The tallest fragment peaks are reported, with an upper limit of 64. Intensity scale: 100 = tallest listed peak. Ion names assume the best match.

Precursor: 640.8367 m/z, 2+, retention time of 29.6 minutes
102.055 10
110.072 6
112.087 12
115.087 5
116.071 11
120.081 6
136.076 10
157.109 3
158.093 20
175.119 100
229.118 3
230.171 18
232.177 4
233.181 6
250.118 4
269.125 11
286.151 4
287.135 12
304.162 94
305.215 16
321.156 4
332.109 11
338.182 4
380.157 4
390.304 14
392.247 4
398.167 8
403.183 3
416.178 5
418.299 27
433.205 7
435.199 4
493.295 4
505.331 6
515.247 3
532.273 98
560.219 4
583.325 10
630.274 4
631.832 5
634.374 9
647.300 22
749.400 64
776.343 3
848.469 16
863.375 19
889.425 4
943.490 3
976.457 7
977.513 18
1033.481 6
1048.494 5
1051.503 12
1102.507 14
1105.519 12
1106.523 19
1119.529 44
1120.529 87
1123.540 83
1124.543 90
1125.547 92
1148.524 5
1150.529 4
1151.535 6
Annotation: 102.055 [imm E], 112.087 [imm R-17], 157.109 [y1-18], 158.093 [y1-17], 175.119 [y1], 229.118 [VE internal], 286.151 [y2-18], 287.135 [y2-17], 304.162 [y2], 305.215 [intact tag], 332.109 [SED internal], 390.304 [a1], 416.178 [y3-17], 418.299 [b1], 433.205 [y3], 505.331 [b2], 515.247 [y4-17], 532.273 [y4], 630.274 [y5-17], 631.832 [precursor-18^2+], 634.374 [b3], 647.300 [y5], 749.400 [b4], 776.343 [y6], 848.469 [b5], 863.375 [y7], 977.513 [b6]
Leading candidate: [+304.2071]-ISEDVEER, probability 99%
Mods: a TMTpro tag on the N-terminus | Formula: C47[13C]7H90N12[15N]2O21 | Calculated mass: 1279.6581 Da | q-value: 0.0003

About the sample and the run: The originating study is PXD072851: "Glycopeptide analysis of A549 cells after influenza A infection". Experimental condition: organism: Homo sapiens; influenza A virus; strain: A549; material: cells; fraction: F13. Peptides were generated by digestion with trypsin. The peptide ions were fragmented by HCD.